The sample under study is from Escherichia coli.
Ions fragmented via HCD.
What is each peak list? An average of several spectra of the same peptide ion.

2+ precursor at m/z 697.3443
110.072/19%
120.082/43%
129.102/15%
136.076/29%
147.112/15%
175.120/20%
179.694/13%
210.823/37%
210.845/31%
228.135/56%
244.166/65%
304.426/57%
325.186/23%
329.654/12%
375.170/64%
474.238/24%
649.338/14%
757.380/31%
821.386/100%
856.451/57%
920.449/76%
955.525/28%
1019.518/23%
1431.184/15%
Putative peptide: AGVM(+15.99)VVGDVM(+15.99)LDR
How sure: secure
Modifications: oxidation on M4 and oxidation on M10
Chemical formula: C57H100N16O20S2
Calculated monoisotopic mass: 1392.6741 Da
Stretches of unproven order: A1-V3, G7-D8, V9-D12
Fragment matches: 175.120: y1 | 228.135: b3 | 375.170: b4 | 474.238: b5 | 649.338: y5 | 757.380: y7-CH4SO | 821.386: y7 | 856.451: y8-CH4SO | 920.449: y8 | 955.525: y9-CH4SO | 1019.518: y9